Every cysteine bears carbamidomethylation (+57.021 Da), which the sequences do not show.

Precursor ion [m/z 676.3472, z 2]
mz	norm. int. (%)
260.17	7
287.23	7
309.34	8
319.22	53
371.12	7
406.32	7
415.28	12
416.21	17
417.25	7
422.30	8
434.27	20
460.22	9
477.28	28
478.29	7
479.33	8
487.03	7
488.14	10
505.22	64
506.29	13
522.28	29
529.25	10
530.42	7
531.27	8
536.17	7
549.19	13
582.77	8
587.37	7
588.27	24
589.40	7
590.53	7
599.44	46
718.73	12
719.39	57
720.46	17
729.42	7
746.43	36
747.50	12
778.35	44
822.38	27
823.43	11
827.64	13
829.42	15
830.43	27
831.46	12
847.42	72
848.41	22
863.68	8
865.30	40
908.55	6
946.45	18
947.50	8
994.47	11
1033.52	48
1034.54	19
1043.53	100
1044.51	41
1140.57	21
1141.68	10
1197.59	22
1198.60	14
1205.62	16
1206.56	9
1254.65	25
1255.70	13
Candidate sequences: {"PGGPPVQITADGDK": "99%"}
PTMs: none
Formula: C58H94N16O21
Monoisotopic mass: 1350.6779 Da
Intensity explained: 74%
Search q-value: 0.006
Species: Bdellovibrio bacteriovorus
Measured neutral mass: 1350.680 Da
What each peak is: 319.22 (y3); 406.32 (b5); 416.21 (y4-H2O); 417.25 (y4-H2O 13C); 434.27 (y4); 477.28 (a6); 505.22 (y5); 506.29 (y5 13C); 522.28 (y10(2+)); 588.27 (y6-H2O); 589.40 (y6-H2O 13C); 590.53 (y12-H2O(2+)); 599.44 (y12(2+)); 719.39 (y7); 720.46 (y7 13C); 729.42 (b8-NH3); 746.43 (b8); 747.50 (b8 13C); 829.42 (b9-H2O or y8-H2O); 830.43 (b9-NH3 or y8-NH3); 847.42 (y8); 848.41 (y8 13C); 946.45 (y9); 947.50 (y9 13C); 1033.52 (b11); 1034.54 (b11 13C); 1043.53 (y10); 1044.51 (y10 13C); 1140.57 (y11); 1141.68 (y11 13C); 1197.59 (y12); 1198.60 (y12 13C); 1205.62 (b13); 1206.56 (b13 13C); 1254.65 (y13); 1255.70 (y13 13C)

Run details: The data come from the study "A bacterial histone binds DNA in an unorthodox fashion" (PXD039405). Recorded for this sample: organism: Bdellovibrio bacteriovorus; material: cells; extract: sucrose gradient top fraction (soluble cytosolic proteins); method: LTQ Orbitrap Velos, CID, 120 min stepped gradient. Cleavage enzyme: trypsin. Which fragmentation method? CID. Fragments were measured at unit resolution, so match them within 0.5 m/z.